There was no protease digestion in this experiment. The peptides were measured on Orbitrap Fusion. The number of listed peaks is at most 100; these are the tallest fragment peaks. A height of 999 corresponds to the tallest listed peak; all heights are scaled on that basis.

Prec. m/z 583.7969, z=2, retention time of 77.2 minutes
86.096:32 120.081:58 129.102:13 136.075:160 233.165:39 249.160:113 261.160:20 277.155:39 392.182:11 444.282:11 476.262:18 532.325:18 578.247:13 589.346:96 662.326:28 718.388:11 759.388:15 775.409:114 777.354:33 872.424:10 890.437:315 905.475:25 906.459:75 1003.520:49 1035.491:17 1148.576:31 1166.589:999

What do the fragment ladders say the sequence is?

With a charge of 2+, the precursor at m/z 583.7969 amounts to 1165.579 Da as a neutral molecule.

The y-ion series, read from the C-terminus, with a start of 19.018 (water plus a proton):
y? 532.325: +513.307 = residues left unassigned
y? 589.346: +57.021 = G
y? 718.388: +129.042 = E
y? 775.409: +57.021 = G
y? 890.437: +115.028 = D
y? 1003.520: +113.083 = L/I
Gap from the last y ion to MH+: 163.07 = Y

We read the b series from the N-terminus, starting from a proton (1.007):
b2 277.155: +276.148 = tentatively L/I + Y, order unknown
b3 392.182: +115.027 = D
b? 578.247: +186.065 = tentatively W, or A + D, or E + G, order unknown
b? 1035.491: +457.244 = residues left unassigned
From the last b ion up to MH+ less water: 113.08 = L/I

The complement of y 532.325 lies 400.22 from b 1035.491: residues left unassigned

These steps get as far as YLDGEG{400.22}L, leaving the gaps open. I and L are not distinguished.

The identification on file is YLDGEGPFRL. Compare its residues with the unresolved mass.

400.22 Da is PFR, whose residues add up to 400.222.
Whole peptide: calculated 1165.577 Da, measured 1165.579.

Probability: 0.99
Annotated peaks:
* 86.096 = L/I immonium
* 120.081 = F immonium
* 136.075 = Y immonium
* 249.160 = a2
* 277.155 = b2
* 392.182 = b3
* 532.325 = y4
* 578.247 = b5
* 589.346 = y5
* 718.388 = y6
* 775.409 = y7
* 872.424 = y8-H2O
* 890.437 = y8
* 1003.520 = y9
* 1035.491 = b9
* 1166.589 = prec